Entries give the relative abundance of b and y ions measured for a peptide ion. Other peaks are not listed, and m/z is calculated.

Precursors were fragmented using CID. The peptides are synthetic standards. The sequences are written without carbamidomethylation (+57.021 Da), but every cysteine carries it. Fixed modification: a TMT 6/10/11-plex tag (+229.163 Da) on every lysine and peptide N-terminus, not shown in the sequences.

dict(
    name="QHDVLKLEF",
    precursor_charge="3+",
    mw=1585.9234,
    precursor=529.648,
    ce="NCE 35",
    mz_array=[248.147, 305.661, 355.195, 408.213, 411.737, 495.288, 590.366, 610.315, 646.908, 709.383, 711.429, 765.471, 878.555],
    intensity_array=[111, 943, 999, 111, 333, 166, 832, 111, 444, 55, 277, 222, 222],
    label=["b2++", "b3++", "b4++", "y3", "b5++", "b2", "b6++", "b3", "b7++", "b4", "b8++", "y4", "y5"]
)

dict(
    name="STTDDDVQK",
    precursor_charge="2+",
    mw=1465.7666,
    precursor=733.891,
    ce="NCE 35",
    mz_array=[317.202, 376.276, 417.232, 418.250, 474.745, 504.334, 519.298, 603.403, 634.325, 718.430, 749.352, 833.457, 864.378, 948.484, 963.447, 1049.531, 1091.505, 1150.579],
    intensity_array=[70, 230, 30, 60, 20, 150, 50, 999, 679, 639, 519, 519, 959, 70, 110, 100, 150, 110],
    label=["b1", "y1", "y5++", "b2", "y6++", "y2", "b3", "y3", "b4", "y4", "b5", "y5", "b6", "y6", "b7", "y7", "b8", "y8"]
)

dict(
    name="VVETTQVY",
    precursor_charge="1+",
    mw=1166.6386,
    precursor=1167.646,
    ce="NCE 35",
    mz_array=[329.239, 428.307, 557.350, 658.397, 759.445, 887.504, 986.572],
    intensity_array=[20, 60, 150, 130, 140, 669, 999],
    label=["b1", "b2", "b3", "b4", "b5", "b6", "b7"]
)

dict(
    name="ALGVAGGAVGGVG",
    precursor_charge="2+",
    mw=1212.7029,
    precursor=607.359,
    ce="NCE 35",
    mz_array=[289.151, 388.219, 570.381, 573.299, 641.418, 644.336, 826.498, 925.567, 982.588, 1039.610],
    intensity_array=[10, 10, 999, 10, 10, 10, 30, 40, 10, 20],
    label=["y4", "y5", "b4", "y8", "b5", "y9", "b8", "b9", "b10", "b11"]
)

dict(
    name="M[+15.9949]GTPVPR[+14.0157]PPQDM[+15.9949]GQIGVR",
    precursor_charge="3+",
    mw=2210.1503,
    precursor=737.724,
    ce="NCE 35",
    mz_array=[274.187, 286.679, 315.190, 331.209, 377.206, 434.227, 444.293, 446.221, 499.786, 510.251, 535.275, 548.313, 558.777, 572.352, 596.839, 607.303, 629.373, 632.328, 660.868, 692.362, 718.382, 731.396, 740.888, 776.408, 791.900, 820.410, 828.449, 838.949, 884.440, 889.473, 891.435, 917.983, 940.982, 969.492, 998.565, 1019.027, 1019.494, 1095.618, 1116.547, 1213.599, 1320.730],
    intensity_array=[20, 10, 10, 40, 90, 40, 90, 40, 60, 50, 280, 60, 40, 70, 70, 130, 120, 110, 70, 250, 999, 220, 50, 330, 120, 40, 10, 859, 110, 160, 30, 400, 150, 70, 50, 170, 80, 20, 20, 60, 10],
    label=["y2", "y5++", "y6++", "y3", "b1", "b2", "y4", "y8++", "b7++", "y9++", "b3", "b8++", "y10++", "y5", "b9++", "y11++", "y6", "b4", "b10++", "y12++", "b11++", "b5", "y13++", "y7", "b12++", "b13++", "b6", "y15++", "b14++", "y16++", "y8", "y17++", "b15++", "b16++", "b7", "b17++", "y9", "b8", "y10", "y11", "b10"]
)

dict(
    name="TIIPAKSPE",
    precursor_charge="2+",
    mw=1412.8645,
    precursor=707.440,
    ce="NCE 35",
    mz_array=[245.113, 331.218, 332.145, 429.250, 444.302, 485.792, 541.871, 557.386, 585.387, 633.913, 654.439, 689.403, 725.476, 760.440, 857.493, 970.577, 1082.734, 1083.661, 1169.766],
    intensity_array=[10, 170, 20, 30, 400, 20, 340, 609, 350, 60, 30, 160, 30, 50, 999, 190, 10, 120, 10],
    label=["y2", "b1", "y3", "y6++", "b2", "y7++", "b6++", "b3", "b7++", "b8++", "b4", "y4", "b5", "y5", "y6", "y7", "b6", "y8", "b7"]
)

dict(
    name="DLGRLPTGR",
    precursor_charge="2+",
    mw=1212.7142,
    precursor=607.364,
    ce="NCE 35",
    mz_array=[175.119, 345.197, 430.241, 435.269, 458.281, 520.309, 543.325, 671.404, 756.448, 784.488, 869.532, 1039.610],
    intensity_array=[10, 210, 60, 999, 20, 80, 120, 50, 30, 30, 160, 40],
    label=["y1", "b1", "y4", "y8++", "b2", "b8++", "y5", "b4", "y7", "b5", "y8", "b8"]
)

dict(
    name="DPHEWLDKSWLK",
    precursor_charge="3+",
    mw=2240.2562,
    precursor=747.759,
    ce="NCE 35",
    mz_array=[345.197, 376.276, 489.360, 560.368, 561.775, 579.309, 617.882, 674.424, 675.439, 708.351, 740.403, 762.471, 767.463, 783.919, 831.985, 876.959, 894.431, 900.514, 933.501, 949.040, 1007.515, 1119.729, 1122.542, 1347.840],
    intensity_array=[350, 190, 130, 699, 40, 60, 130, 140, 100, 140, 50, 110, 180, 80, 130, 160, 40, 10, 70, 999, 60, 80, 210, 10],
    label=["b1", "y1", "y2", "y5++", "b7++", "b3", "y6++", "y7++", "y3", "b4", "b8++", "y4", "y8++", "b9++", "y9++", "b10++", "b5", "y10++", "b11++", "y11++", "b6", "y5", "b7", "y7"]
)

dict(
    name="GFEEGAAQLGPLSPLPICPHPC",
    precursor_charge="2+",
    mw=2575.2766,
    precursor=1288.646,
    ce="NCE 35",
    mz_array=[413.160, 434.260, 510.213, 563.303, 645.820, 670.244, 692.345, 749.367, 820.404, 843.429, 880.380, 891.441, 942.977, 993.464, 1019.500, 1072.019, 1090.517, 1132.584, 1145.553, 1151.099, 1177.549, 1189.605, 1199.625, 1290.633, 1387.686, 1399.742, 1444.708, 1486.774, 1557.792, 1583.827, 1685.850, 1696.911, 1756.887, 1827.924, 1884.946, 1907.048],
    intensity_array=[50, 50, 180, 180, 20, 120, 250, 200, 370, 10, 919, 360, 40, 80, 809, 10, 629, 999, 20, 599, 380, 709, 100, 10, 340, 480, 589, 490, 210, 20, 30, 639, 140, 30, 130, 190],
    label=["y3", "b2", "y4", "b3", "y11++", "y5", "b4", "b5", "b6", "y15++", "y7", "b7", "y18++", "y8", "b8", "y20++", "y9", "b9", "y21++", "b20++", "y10", "b10", "b21++", "y11", "y12", "b12", "y13", "b13", "y14", "b14", "y15", "b15", "y16", "y17", "y18", "b17"]
)

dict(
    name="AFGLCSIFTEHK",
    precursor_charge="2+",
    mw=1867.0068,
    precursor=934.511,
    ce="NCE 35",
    mz_array=[301.207, 376.276, 448.276, 502.292, 505.297, 513.335, 618.381, 625.824, 642.377, 710.876, 743.425, 746.876, 778.412, 784.411, 865.444, 890.493, 978.528, 1003.577, 1090.609, 1125.596, 1226.644, 1250.640, 1355.687, 1363.724, 1420.746, 1492.746, 1567.814],
    intensity_array=[181, 999, 298, 42, 276, 967, 531, 64, 234, 74, 510, 159, 542, 287, 361, 957, 584, 255, 404, 500, 574, 627, 627, 106, 308, 372, 276],
    label=["b1", "y1", "b2", "y6++", "b3", "y2", "b4", "y8++", "y3", "y10++", "y4", "b11++", "b5", "y11++", "b6", "y5", "b7", "y6", "y7", "b8", "b9", "y8", "b10", "y9", "y10", "b11", "y11"]
)